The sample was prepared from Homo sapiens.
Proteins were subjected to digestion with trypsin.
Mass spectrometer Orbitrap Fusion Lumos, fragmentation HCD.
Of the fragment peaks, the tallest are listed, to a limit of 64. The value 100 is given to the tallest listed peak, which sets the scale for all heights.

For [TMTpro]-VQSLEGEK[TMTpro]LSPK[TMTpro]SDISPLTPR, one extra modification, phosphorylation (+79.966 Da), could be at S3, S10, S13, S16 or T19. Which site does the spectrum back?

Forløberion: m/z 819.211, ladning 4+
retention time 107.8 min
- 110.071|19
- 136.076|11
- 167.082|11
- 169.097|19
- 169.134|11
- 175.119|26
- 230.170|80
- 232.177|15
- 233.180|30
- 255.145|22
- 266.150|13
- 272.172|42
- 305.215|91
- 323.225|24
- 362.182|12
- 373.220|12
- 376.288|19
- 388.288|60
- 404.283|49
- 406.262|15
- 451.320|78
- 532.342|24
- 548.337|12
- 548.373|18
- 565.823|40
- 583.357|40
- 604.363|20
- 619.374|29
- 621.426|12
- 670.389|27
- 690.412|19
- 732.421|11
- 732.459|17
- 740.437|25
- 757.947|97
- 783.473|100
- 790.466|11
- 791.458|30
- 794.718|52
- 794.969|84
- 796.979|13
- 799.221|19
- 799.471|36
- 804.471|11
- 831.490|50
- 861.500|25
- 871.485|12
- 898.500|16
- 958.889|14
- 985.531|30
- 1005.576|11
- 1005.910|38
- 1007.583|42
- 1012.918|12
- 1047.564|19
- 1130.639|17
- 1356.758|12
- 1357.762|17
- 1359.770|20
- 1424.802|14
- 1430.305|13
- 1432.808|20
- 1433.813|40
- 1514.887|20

S10 is the site: [TMTpro]-VQSLEGEK[TMTpro]LS[Phospho]PK[TMTpro]SDISPLTPR. For y11++ at 757.947, y9 at 985.531 and y11 at 1514.887, S10 gives a match and placement on S13 gives none. The evidence from y11++ at 757.947, y7 at 783.473 and y9 at 985.531 fits S10 and not S16. Agreement with b3 at 619.374, b8++ at 740.437 and b5 at 861.500 is found for S10 but not for S3.

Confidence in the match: 0.99
Identified fragments:
y1: 175.119
y2-NH3: 255.145
y2: 272.172
tag ion: 305.215
y3: 373.220
a1: 376.288
b1: 404.283
b2: 532.342
y5: 583.357
b3: 619.374
y6: 670.389
internal PK[TMTpro]SD: 732.421
b4: 732.459
b8++: 740.437
y11++: 757.947
y7: 783.473
precursor-H3PO4++++: 794.718
precursor-H3PO4++++ M+1: 794.969
b9++: 796.979
b10-H3PO4++: 831.490
b5: 861.500
y8: 898.500
y9: 985.531
b7: 1047.564
y11: 1514.887